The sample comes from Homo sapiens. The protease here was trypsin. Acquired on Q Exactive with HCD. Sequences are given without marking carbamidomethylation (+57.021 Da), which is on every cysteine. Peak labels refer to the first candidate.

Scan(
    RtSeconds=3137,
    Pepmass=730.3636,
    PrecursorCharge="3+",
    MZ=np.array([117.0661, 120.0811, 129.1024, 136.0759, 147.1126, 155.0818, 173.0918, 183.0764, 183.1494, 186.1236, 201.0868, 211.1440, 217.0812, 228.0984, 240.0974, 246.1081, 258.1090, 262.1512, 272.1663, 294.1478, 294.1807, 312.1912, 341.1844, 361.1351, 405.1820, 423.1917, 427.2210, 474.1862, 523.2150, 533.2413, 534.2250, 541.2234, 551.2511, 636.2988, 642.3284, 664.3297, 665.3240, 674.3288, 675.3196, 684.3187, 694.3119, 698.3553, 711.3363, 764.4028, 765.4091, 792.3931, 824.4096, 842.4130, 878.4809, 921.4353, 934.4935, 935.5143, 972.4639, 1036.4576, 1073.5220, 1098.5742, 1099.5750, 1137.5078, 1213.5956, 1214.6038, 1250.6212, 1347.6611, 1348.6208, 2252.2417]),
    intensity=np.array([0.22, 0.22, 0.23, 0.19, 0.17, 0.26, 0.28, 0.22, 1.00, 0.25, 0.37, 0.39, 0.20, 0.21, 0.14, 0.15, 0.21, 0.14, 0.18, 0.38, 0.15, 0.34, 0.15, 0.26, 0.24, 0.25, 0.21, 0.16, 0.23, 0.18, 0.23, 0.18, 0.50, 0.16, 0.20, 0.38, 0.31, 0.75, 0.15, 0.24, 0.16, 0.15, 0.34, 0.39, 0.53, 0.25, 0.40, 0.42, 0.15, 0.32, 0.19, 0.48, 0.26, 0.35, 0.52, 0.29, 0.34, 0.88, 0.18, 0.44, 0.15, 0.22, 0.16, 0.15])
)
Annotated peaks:
m/z 147.1126: y1
m/z 294.1478: y2
m/z 423.1917: y3
m/z 551.2511: y4
m/z 664.3297: y5
m/z 792.3931: y6
m/z 921.4353: y7
m/z 1036.4576: y8
m/z 1137.5078: y9
m/z 1347.6611: y11
m/z 674.3288: y11++
m/z 201.0868: b2
m/z 842.4130: b8
m/z 129.1024: y1-H2O
m/z 405.1820: y3-H2O
m/z 533.2413: y4-H2O
m/z 534.2250: y4-NH3
m/z 972.4639: y8-CH4SO
m/z 642.3284: y11-CH4SO++
m/z 665.3240: y11-H2O++
m/z 183.0764: b2-H2O
m/z 541.2234: b5-H2O
m/z 711.3363: b7-H2O
m/z 824.4096: b8-H2O
m/z 1250.6212: b12-H2O
m/z 173.0918: a2
m/z 183.1494: int(LP-CO)
m/z 211.1440: int(LP)
m/z 217.0812: int(TD)
m/z 240.0974: int(EQ-H2O)
m/z 258.1090: int(EQ)
m/z 294.1807: int(PIT-H2O)
m/z 312.1912: int(PIT)
m/z 427.2210: int(PITD)
m/z 474.1862: int(TDEQ)
m/z 684.3187: int(PITDEQ)
Suggested sequence: EAEQTLGLPITDEQIQEM(ox)K [very high]
Modifications: oxidation on M18; Elemental formula: C92H153N23O36S; Mass error: +5.5 ppm; Explained intensity: 62%; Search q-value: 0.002; Protein match: Adenylosuccinate lyase (ADSL, P30566); Location: 48-66; Stretches of unproven order: E1-A2, E3-L8, P9-I10